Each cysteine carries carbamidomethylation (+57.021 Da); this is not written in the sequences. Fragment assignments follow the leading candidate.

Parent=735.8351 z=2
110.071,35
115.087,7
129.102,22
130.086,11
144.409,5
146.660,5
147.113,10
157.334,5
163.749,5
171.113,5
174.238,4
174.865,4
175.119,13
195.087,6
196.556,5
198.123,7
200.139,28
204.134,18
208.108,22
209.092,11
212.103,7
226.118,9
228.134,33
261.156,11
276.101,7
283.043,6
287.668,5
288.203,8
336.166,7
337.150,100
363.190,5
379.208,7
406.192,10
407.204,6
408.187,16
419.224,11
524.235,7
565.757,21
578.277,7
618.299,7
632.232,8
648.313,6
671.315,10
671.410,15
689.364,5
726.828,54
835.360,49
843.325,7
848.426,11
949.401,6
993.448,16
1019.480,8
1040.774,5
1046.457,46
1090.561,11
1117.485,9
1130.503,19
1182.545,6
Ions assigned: y1-H2O 129.102; y1-NH3 130.086; y1 147.113; a2 198.123; y2 204.134; b2-H2O 208.108; b2-NH3 209.092; internal-PN 212.103; b2 226.118; b3-H2O 336.166; b3-NH3 337.150; y4 406.192; b4-H2O 407.204; b4-NH3 408.187; y6 578.277; b6-H2O 618.299; internal-PCATSD 632.232; precursor-H2O^2+ 726.828; y8 835.360; y9 949.401; y10 1046.457; y11 1117.485
Candidates, best first:
  QPQAPNPCATSDGK | 0.99
Elemental formula: C59H95N19O23S
Calculated mass: 1469.6569 Da
Backbone bonds with an ion: 9 of 13
Protein match: LDL receptor related protein 1 (LRP1, A0A671UYE3)
Position in protein: 1563-1576
Measured neutral mass: 1469.656 Da
Stretches of unproven order: Q1-P2, P7-C8, A9-T10, S11-D12

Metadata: Organism: Sparus aurata. Recorded for this sample: material: liver; trial: overcrowding; time: 54 days. Proteolytic enzyme: trypsin. The experiment used Q Exactive as its mass spectrometer.